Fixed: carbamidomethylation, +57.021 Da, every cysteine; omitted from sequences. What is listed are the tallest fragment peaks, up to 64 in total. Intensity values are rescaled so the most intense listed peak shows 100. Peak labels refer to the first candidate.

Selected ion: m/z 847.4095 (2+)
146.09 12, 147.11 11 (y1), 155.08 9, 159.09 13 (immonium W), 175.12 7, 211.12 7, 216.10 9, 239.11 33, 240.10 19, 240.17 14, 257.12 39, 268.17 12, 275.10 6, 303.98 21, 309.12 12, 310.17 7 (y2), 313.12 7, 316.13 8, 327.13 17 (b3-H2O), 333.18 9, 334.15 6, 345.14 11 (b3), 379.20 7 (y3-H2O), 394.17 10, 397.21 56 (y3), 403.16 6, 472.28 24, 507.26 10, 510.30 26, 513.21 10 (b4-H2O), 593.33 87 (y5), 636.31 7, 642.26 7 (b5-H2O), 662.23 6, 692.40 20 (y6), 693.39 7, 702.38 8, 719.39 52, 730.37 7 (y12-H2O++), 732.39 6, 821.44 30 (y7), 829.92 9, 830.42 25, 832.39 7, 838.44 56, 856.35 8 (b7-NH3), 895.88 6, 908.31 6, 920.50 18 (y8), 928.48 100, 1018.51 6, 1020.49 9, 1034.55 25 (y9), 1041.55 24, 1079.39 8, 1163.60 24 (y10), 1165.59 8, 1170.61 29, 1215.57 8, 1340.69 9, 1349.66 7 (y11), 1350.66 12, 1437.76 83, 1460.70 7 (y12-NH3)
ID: ESQWENVEVPVSYK [confident]
Calculated monoisotopic mass: 1692.7995 Da
Error: +2.9 ppm
Backbone bonds with an ion: 10 of 13
Observed mass: 1692.804 Da
Order taken from the database: E1-Q3, P10-V11
Another precursor seems to contribute: QQPGIELPETEPSLR (2+, m/z 847.44): 175.12 -> y1 | 257.12 -> b2 | 702.38 -> y6 | 928.48 -> y8 | 1041.55 -> y9 | 1437.76 -> y13

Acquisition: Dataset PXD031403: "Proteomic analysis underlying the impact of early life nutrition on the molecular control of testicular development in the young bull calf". Sample source (organism): Bos taurus. Peptides were produced with trypsin as the protease. Fragmentation was carried out by HCD, with Q Exactive as the instrument.